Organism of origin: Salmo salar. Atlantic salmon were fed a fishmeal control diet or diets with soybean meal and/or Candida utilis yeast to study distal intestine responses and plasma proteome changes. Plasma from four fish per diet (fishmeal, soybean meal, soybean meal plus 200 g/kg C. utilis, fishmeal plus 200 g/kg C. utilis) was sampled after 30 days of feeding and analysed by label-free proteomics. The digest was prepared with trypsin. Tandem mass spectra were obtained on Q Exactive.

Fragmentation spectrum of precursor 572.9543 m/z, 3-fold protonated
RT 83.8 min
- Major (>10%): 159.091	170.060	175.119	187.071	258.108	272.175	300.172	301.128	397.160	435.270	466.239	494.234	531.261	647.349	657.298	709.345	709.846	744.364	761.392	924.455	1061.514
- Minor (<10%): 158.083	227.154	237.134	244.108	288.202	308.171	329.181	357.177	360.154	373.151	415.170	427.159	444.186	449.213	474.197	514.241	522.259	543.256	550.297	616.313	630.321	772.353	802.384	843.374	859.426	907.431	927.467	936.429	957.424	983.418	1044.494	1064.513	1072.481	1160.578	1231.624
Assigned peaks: 159.09 -> Imm-W | 175.12 -> y1 | 187.07 -> GE internal | 237.13 -> VH internal | 244.11 -> WG internal | 258.11 -> GEA internal | 272.18 -> a2 | 288.20 -> y2 | 300.17 -> b2 | 301.13 -> HY internal | 308.17 -> AVH internal | 357.18 -> GEAV internal | 360.15 -> PDF internal | 373.15 -> WGE internal | 415.17 -> HYN internal | 435.27 -> y3 | 444.19 -> WGEA internal | 474.20 -> NPDF internal | 514.24 -> VHYN internal | 522.26 -> y8-H2O(2+) | 531.26 -> y8(2+) | 550.30 -> y4 | 616.31 -> y10(2+) | 630.32 -> y5-NH3 | 647.35 -> y5 | 709.35 -> y12(2+) | 709.85 -> y12(2+) iso1 | 744.36 -> y6-NH3 | 761.39 -> y6 | 802.38 -> y13(2+) | 907.43 -> y7-NH3 | 924.46 -> y7 | 1044.49 -> y8-NH3 | 1061.51 -> y8 | 1160.58 -> y9 | 1231.62 -> y10
Putative peptide: LWGEAVHYNPDFIR
Confidence in the match: high, 99%
Molecular formula: C81H113N21O21
Calculated monoisotopic mass: 1715.8420 Da
Error: -0.5 ppm
Share of listed intensity explained: 86%
Protein match: Complement component C8 beta chain (c8b, A0A1S3R506)
Observed mass: 1715.841 Da